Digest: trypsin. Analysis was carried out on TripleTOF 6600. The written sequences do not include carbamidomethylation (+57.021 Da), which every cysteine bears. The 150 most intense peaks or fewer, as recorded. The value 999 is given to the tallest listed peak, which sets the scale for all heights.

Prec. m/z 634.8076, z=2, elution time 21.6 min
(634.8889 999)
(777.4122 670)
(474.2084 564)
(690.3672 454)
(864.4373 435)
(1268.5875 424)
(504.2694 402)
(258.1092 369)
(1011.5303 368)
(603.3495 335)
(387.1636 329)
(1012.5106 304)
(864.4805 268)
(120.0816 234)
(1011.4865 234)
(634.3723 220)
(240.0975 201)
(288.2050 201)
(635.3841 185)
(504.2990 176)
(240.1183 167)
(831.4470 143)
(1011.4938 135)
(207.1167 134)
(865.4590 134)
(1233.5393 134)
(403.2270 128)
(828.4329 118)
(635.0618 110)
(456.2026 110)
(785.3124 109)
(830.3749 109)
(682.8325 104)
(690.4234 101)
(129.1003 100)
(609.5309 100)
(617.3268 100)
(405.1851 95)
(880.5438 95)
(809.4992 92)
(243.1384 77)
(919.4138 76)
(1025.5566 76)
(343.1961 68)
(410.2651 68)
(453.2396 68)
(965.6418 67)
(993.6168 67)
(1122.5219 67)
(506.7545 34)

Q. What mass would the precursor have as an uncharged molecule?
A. The expression (m/z − 1.00728) × 2 evaluates to 1267.601 Da.

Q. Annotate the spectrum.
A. imm F 120.0816, b2-H2O 240.0975, b2 258.1092, y2 288.2050, b3-H2O 387.1636, y3 403.2270, b3 405.1851, b4-H2O 474.2084, y4 504.2694, y5 603.3495, y6 690.3672, y7 777.4122, y8 864.4373, y9 1011.4938, y10-NH3 1122.5219

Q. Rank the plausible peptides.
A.
- EQFSSSVTDLR (99%)

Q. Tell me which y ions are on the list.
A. y2, y3, y4, y5, y6, y7, y8 and y9.